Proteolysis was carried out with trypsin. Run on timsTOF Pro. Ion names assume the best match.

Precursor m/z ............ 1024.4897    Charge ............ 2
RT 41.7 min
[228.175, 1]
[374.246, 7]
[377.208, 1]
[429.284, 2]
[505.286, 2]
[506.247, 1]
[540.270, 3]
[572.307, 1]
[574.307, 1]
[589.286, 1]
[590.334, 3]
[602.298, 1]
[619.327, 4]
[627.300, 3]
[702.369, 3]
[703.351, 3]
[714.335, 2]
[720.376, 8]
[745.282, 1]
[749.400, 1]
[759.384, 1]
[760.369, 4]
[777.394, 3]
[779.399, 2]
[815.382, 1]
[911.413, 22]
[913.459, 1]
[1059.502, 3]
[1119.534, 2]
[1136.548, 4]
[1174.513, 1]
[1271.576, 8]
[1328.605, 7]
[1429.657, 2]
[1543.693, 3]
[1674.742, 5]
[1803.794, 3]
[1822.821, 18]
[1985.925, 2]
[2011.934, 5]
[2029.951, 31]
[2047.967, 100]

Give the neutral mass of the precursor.
Mass (neutral) 2046.965 Da, computed as (m/z − 1.00728) × 2.

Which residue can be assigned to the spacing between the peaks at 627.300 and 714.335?
The residue mass of serine (S) is 87.032, which matches the gap of 87.035.

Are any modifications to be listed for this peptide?
No, none to report.

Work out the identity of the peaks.
377.208 y(3) +ETK; 540.270 y(4) +Y; 627.300 y(5) +S; 714.335 y(6) +S; 815.382 y(7) +T; 1059.502 y(9) +FP; 1174.513 y(10) +D; 1271.576 y(11) +P; 1328.605 y(12) +G; 1429.657 y(13) +T; 1543.693 y(14) +N; 1674.742 y(15) +M; 911.413 y(16)^2+ +F; 374.246 b(3) +ILF; 505.286 b(4) +M; 619.327 b(5) +N; 720.376 b(6) +T; 777.394 b(7) +G; 1136.548 b(10) +PDF; 1803.794 y(16)-H2O; 602.298 b(5)-NH3; 702.369 b(6)-H2O; 703.351 b(6)-NH3; 759.384 b(7)-H2O; 760.369 b(7)-NH3; 1119.534 b(10)-NH3; 749.400 a(7); 2047.967 parent; 506.247 internal LFMN

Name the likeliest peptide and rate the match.
1. ILFMNTGPDFPTSSYETK | 0.99

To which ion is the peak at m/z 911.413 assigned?
The identity of the m/z 911.413 peak is y(16)^2+: the last 16 residues (FMNTGPDFPTSSYETK), charge 2+.

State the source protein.
TonB-dependent outer membrane receptor ChvT (chvT, A0A0H3CCA6), residues 676 to 693.

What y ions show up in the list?
y3, y4, y5, y6, y7, y9, y10, y11, y12, y13, y14, y15 and y16.

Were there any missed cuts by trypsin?
No.